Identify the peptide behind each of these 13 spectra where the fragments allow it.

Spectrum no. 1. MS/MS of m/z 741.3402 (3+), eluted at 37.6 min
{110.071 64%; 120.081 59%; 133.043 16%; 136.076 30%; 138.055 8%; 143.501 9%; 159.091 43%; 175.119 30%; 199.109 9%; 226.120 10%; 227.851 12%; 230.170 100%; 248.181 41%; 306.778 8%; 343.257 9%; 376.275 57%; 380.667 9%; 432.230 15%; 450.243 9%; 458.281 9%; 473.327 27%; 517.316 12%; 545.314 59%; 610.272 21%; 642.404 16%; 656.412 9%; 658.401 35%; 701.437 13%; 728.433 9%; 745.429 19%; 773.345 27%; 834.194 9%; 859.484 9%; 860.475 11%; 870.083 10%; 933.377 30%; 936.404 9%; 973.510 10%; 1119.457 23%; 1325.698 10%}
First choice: [+229.1629]-DSLISNNEWC[+57.0215]YC[+57.0215]FQR picked at isotope +1 0.99
Mods: a TMT 6/10/11-plex tag on the N-terminus, carbamidomethylation on C10 and carbamidomethylation on C12; Calculated monoisotopic mass: 2219.9931 Da; Order not fixed by the main ion series: D1-S2, F13-Q14
Peaks accounted for:
120.08 → immonium F
133.04 → immonium C(cam)
136.08 → immonium Y
159.09 → immonium W
175.12 → y1
230.17 → whole tag
432.23 → b2
450.24 → y3
517.32 → a3
545.31 → b3
610.27 → y4
658.40 → b4
745.43 → b5
773.35 → y5
859.48 → b6
933.38 → y6
973.51 → b7
1119.46 → y7

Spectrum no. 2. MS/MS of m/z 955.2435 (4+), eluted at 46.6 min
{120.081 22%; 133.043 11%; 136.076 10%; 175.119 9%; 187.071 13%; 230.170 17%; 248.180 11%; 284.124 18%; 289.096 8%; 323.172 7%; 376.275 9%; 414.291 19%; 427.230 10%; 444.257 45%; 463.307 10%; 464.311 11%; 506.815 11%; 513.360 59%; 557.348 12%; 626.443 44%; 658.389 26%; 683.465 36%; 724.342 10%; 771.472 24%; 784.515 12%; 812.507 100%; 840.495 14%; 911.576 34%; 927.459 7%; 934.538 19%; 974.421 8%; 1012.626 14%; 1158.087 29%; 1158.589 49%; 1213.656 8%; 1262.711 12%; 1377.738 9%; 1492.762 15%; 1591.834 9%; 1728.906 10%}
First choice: [+229.1629]-ALVIGEVTSGGC[+57.0215]QPPQTYHVDDTNLYLTIPTAR picked at isotope +2 0.98
Mods: a TMT 6/10/11-plex tag on the N-terminus and carbamidomethylation on C12; Calculated monoisotopic mass: 3814.9403 Da; Order not fixed by the main ion series: A1-L2, S9-Q13, P14-Y18, T23-L25, T28-I29, P30-A32
Peaks accounted for:
133.04 → immonium C(cam)
136.08 → immonium Y
175.12 → y1
187.07 → GE internal
230.17 → whole tag
289.10 → C[+57.0215]Q internal
323.17 → QPP internal
414.29 → b2
427.23 → y4-17
444.26 → y4
513.36 → b3
626.44 → b4
658.39 → y6
683.47 → b5
724.34 → PPQTYH internal
771.47 → y7
784.52 → a6
812.51 → b6
911.58 → b7
934.54 → y8
1012.63 → b8
1158.09 → y20^2+
1158.59 → y20^2+ M+1
1262.71 → y11
1377.74 → y12
1492.76 → y13
1591.83 → y14
1728.91 → y15

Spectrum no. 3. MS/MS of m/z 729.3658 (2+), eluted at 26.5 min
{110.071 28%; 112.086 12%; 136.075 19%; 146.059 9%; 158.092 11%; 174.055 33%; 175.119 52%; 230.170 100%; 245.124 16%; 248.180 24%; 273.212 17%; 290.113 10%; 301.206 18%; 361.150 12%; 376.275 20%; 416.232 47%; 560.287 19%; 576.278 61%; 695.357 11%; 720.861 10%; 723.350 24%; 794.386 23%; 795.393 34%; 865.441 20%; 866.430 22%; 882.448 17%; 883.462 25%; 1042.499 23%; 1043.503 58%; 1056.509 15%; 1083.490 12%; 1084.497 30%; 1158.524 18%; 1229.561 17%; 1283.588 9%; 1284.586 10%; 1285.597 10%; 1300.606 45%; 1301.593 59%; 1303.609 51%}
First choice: [+229.1629]-ADGSYAAW[+31.9898]LSR 0.90
Mods: a TMT 6/10/11-plex tag on the N-terminus and dioxidation on W8; Calculated monoisotopic mass: 1456.7149 Da; Precursor mass error: +1.4 ppm; Order not fixed by the main ion series: G3-S4, A7-W8, L9-S10
Peaks accounted for:
112.09 → immonium R-17
136.08 → immonium Y
158.09 → y1-17
175.12 → y1
230.17 → whole tag
245.12 → y2-17
273.21 → a1
301.21 → b1
361.15 → AAW[+31.9898] internal
416.23 → b2
560.29 → b4
576.28 → y4-17
695.36 → a5
723.35 → b5
794.39 → b6
1042.50 → y9
1083.49 → b8

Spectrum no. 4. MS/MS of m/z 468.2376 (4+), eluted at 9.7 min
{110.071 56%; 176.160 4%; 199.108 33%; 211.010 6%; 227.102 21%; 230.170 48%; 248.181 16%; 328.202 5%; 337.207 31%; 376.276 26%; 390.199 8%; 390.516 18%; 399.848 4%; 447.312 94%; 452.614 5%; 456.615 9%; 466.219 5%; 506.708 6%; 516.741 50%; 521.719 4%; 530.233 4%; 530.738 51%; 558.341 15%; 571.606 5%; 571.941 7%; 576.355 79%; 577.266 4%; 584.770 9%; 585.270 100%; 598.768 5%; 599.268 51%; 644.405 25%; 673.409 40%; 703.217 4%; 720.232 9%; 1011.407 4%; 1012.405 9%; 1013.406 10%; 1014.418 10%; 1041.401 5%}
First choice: [+229.1629]-SRMPEGTRPEAK[+229.1629] + an iron(III) ion in place of three protons (+52.911 Da) (site open) 0.90
Peaks accounted for:
199.11 → PE-28 internal
227.10 → PE internal
230.17 → whole tag
328.20 → y4-18^2+
337.21 → y4^2+
376.28 → y1
390.52 → y8^3+
399.85 → b8^3+
447.31 → y2
558.34 → y3-18
576.36 → y3
585.27 → y8^2+
599.27 → b8^2+
673.41 → y4

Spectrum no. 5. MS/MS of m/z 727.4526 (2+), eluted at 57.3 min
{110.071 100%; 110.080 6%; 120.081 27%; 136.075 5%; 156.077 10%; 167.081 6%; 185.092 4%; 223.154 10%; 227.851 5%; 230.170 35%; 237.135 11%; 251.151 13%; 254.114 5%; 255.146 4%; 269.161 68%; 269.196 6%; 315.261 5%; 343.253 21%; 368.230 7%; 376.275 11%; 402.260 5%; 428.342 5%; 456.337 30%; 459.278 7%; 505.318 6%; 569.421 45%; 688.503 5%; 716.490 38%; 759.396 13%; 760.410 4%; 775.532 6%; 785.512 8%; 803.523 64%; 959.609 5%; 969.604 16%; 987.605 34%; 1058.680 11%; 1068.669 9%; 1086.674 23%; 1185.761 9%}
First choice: [+229.1629]-LLLFSPSVVHL 0.99
Mods: a TMT 6/10/11-plex tag on the N-terminus; Calculated monoisotopic mass: 1452.8907 Da; Precursor mass error: -0.1 ppm; Order not fixed by the main ion series: P6-S7, H10-L11
Peaks accounted for:
110.07 → immonium H
120.08 → immonium F
167.08 → SP-18 internal
185.09 → SP internal
230.17 → whole tag
237.14 → VH internal
251.15 → y2-18
269.16 → y2
315.26 → a1
343.25 → b1
368.23 → y3
428.34 → a2
456.34 → b2
569.42 → b3
716.49 → b4
785.51 → b5-18
803.52 → b5
959.61 → a7
969.60 → b7-18
987.61 → b7
1058.68 → a8
1068.67 → b8-18
1086.67 → b8

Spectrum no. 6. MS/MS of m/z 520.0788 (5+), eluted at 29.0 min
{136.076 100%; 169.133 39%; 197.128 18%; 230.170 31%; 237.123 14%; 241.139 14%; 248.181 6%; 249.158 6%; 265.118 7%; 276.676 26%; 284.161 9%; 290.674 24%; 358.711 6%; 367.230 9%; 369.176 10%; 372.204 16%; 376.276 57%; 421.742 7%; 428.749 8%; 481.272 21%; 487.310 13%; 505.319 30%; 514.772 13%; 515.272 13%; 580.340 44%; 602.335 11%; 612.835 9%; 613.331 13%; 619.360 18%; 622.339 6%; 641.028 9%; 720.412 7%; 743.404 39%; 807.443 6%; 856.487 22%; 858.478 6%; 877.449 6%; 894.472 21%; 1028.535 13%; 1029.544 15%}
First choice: [+229.1629]-HNVYIN[+0.9840]GITYTPVSSTNEK[+229.1629] 0.95
Mods: a TMT 6/10/11-plex tag on the N-terminus, deamidation on N6 and a TMT 6/10/11-plex tag on K19; Calculated monoisotopic mass: 2595.3586 Da; Precursor mass error: -0.4 ppm; Order not fixed by the main ion series: N6-G7, I8-V13
Peaks accounted for:
136.08 → immonium Y
169.13 → PV-28 internal
197.13 → PV internal
230.17 → whole tag
237.12 → TY-28 internal
241.14 → b2^2+
265.12 → TY internal
284.16 → PVS internal
290.67 → b3^2+
367.23 → b1
372.20 → b4^2+
376.28 → y1
428.75 → b5^2+
481.27 → b2
487.31 → y2-18
505.32 → y2
514.77 → b7^2+
515.27 → b7^2+ M+1
580.34 → b3
602.34 → y3-17
612.84 → b9-18^2+
613.33 → b9-18^2+ M+1
619.36 → y3
720.41 → y4
743.40 → b4
807.44 → y5
856.49 → b5
877.45 → y6-17
894.47 → y6
1028.54 → b7
1029.54 → b7 M+1

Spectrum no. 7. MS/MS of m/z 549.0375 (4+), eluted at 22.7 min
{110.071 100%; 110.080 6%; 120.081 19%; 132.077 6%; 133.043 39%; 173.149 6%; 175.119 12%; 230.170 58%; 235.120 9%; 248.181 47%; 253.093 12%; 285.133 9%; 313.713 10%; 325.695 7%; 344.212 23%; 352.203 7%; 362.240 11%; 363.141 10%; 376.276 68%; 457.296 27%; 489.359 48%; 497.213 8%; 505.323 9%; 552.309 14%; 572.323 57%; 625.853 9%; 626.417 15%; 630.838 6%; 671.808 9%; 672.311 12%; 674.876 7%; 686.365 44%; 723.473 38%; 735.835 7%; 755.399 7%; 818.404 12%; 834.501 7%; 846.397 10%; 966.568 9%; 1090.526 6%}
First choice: [+229.1629]-NLDNC[+57.0215]PFHDQPHLK[+229.1629] 0.99
Mods: a TMT 6/10/11-plex tag on the N-terminus, carbamidomethylation on C5 and a TMT 6/10/11-plex tag on K14; Calculated monoisotopic mass: 2192.1203 Da; Precursor mass error: +0.3 ppm; Order not fixed by the main ion series: none
Peaks accounted for:
110.07 → immonium H
120.08 → immonium F
133.04 → immonium C(cam)
230.17 → whole tag
235.12 → PH internal
253.09 → HD internal
285.13 → FH internal
313.71 → y3^2+
344.21 → b1
362.24 → y4^2+
376.28 → y1
457.30 → b2
489.36 → y2
497.21 → PFHD internal
552.31 → y7^2+
572.32 → b3
625.85 → y8^2+
626.42 → y3
671.81 → b9^2+
672.31 → b9^2+ M+1
686.37 → b4
723.47 → y4
735.84 → b10^2+
818.40 → a5
834.50 → y5-17
846.40 → b5
966.57 → y6
1090.53 → b7

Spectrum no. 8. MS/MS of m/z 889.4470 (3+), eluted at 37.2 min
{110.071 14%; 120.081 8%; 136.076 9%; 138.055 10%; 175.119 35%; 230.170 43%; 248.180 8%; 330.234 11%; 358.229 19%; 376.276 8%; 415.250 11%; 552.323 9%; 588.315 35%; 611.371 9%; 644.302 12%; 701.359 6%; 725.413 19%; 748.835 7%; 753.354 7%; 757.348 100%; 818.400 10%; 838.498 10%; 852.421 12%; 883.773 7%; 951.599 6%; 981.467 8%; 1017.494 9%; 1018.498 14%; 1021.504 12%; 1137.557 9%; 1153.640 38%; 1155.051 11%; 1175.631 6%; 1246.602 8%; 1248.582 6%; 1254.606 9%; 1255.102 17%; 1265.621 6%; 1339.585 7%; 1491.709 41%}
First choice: [+229.1629]-QGPVNLLSDPEQGVEVTGQYER and a sodium ion in place of a proton (+21.982 Da), position not fixed by the fragments 0.90
Peaks accounted for:
136.08 → immonium Y
175.12 → y1
230.17 → whole tag
330.23 → a1
358.23 → b1
415.25 → b2
611.37 → b4
725.41 → b5
753.35 → y6
838.50 → b6
852.42 → y7
883.77 → precursor-17^3+
981.47 → y8
1137.56 → y10
1155.05 → y21^2+
1175.63 → b9
1248.58 → y11-17
1265.62 → y11
1491.71 → y13

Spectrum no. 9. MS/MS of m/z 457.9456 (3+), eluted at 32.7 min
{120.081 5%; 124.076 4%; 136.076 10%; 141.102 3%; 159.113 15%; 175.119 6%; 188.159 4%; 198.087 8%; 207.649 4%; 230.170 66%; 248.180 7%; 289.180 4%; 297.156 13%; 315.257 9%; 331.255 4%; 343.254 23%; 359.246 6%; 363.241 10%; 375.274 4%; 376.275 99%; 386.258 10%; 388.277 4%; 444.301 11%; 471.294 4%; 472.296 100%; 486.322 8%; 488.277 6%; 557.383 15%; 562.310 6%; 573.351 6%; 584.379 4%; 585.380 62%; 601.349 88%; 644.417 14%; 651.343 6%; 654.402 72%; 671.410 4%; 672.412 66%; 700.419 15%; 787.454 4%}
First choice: [+229.1629]-LELSVD[-18.0106]GAK[+229.1629] 0.70; or other 0.30
Peaks accounted for:
230.17 → whole tag
315.26 → a1
343.25 → b1
359.25 → y1-17
376.28 → y1
444.30 → a2
472.30 → b2
486.32 → y3-18
557.38 → a3
585.38 → b3
601.35 → y4
644.42 → a4
654.40 → b4-18
672.41 → b4
700.42 → y5
787.45 → y6

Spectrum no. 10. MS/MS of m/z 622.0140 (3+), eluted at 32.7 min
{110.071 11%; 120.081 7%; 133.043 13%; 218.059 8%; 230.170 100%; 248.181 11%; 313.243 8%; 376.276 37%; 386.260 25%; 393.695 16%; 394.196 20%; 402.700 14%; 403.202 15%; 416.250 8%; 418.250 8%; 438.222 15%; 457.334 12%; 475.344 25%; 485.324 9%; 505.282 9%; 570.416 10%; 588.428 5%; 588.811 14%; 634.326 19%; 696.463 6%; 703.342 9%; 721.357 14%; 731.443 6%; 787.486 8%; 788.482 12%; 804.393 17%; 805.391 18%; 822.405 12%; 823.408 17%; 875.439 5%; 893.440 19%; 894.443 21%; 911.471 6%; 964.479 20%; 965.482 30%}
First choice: unassigned

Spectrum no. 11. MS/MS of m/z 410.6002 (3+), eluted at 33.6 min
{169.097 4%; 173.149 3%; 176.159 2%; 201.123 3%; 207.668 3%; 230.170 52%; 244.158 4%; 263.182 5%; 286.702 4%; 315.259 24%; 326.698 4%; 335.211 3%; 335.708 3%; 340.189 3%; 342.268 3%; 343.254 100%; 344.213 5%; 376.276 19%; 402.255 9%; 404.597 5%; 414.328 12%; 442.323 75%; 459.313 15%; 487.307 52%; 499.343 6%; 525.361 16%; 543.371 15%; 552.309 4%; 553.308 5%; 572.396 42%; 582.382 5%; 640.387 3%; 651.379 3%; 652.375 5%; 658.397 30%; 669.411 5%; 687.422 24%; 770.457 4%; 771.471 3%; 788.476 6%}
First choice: [+229.1629]-LVTDLT[-18.0106]K[+229.1629] 0.90
Mods: a TMT 6/10/11-plex tag on the N-terminus, dehydration on T6 and a TMT 6/10/11-plex tag on K7; Calculated monoisotopic mass: 1228.7797 Da; Precursor mass error: -0.7 ppm; Order not fixed by the main ion series: none
Peaks accounted for:
201.12 → VT internal
230.17 → whole tag
286.70 → y3^2+
315.26 → a1
335.21 → y4-18^2+
343.25 → b1
344.21 → y4^2+
376.28 → y1
404.60 → precursor-18^3+
414.33 → a2
442.32 → b2
459.31 → y2
525.36 → b3-18
543.37 → b3
572.40 → y3
640.39 → b4-18
658.40 → b4
669.41 → y4-18
687.42 → y4
770.46 → y5-18
788.48 → y5

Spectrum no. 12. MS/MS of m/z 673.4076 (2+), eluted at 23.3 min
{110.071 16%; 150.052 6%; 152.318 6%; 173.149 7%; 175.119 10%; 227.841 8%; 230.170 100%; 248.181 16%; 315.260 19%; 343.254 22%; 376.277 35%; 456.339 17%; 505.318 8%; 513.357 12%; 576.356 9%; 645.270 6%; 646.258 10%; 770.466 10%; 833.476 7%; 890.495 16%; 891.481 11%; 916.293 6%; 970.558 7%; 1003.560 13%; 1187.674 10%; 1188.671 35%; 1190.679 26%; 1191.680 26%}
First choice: [+229.1629]-LLGQEAEK[+229.1629] 0.99
Mods: a TMT 6/10/11-plex tag on the N-terminus and a TMT 6/10/11-plex tag on K8; Calculated monoisotopic mass: 1344.8019 Da; Precursor mass error: -0.9 ppm; Order not fixed by the main ion series: Q4-E5
Peaks accounted for:
230.17 → whole tag
315.26 → a1
343.25 → b1
376.28 → y1
456.34 → b2
505.32 → y2
513.36 → b3
576.36 → y3
770.47 → b5
970.56 → b7
1003.56 → y7

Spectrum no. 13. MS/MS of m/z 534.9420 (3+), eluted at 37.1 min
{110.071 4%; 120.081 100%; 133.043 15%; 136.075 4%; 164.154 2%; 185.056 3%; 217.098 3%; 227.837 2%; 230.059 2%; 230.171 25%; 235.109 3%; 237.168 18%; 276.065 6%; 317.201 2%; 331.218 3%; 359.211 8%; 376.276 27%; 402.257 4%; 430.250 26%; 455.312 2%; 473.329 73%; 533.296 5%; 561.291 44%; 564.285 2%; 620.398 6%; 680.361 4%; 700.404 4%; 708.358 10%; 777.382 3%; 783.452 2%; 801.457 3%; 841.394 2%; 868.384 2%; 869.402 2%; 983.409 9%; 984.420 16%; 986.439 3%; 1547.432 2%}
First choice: [+229.1629]-EAMFC[+57.0215]DFPK[+229.1629] 0.99
Mods: a TMT 6/10/11-plex tag on the N-terminus, carbamidomethylation on C5 and a TMT 6/10/11-plex tag on K9; Calculated monoisotopic mass: 1601.7988 Da; Precursor mass error: +3.4 ppm; Order not fixed by the main ion series: none
Peaks accounted for:
120.08 → immonium F
133.04 → immonium C(cam)
230.17 → whole tag
237.17 → y2^2+
276.07 → C[+57.0215]D internal
331.22 → a1
359.21 → b1
376.28 → y1
402.26 → a2
430.25 → b2
473.33 → y2
533.30 → a3
561.29 → b3
620.40 → y3
680.36 → a4
708.36 → b4
868.38 → b5
983.41 → b6

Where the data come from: The biological source of the sample is Homo sapiens. The study characterizes the vitreous proteome and phosphoproteome of patients with idiopathic epiretinal membrane, compared with patients with idiopathic macular hole as controls, to find fibrosis-related biomarkers and therapeutic targets. Samples were TMT-labelled and pooled, with parallel reaction monitoring used for verification. Vitreous lysed with protease and phosphatase inhibitors, acetone-precipitated, trypsin-digested, TMT-labelled, high-pH RP fractionated into 9 fractions, IMAC phosphopeptide enrichment; nanoLC-MS/MS on Orbitrap Exploris 480 with FAIMS, DDA HCD. Conditions of this sample: material: vitreous humor. Protease used: trypsin. MS instrument: Orbitrap Exploris 480 | fragmentation: HCD.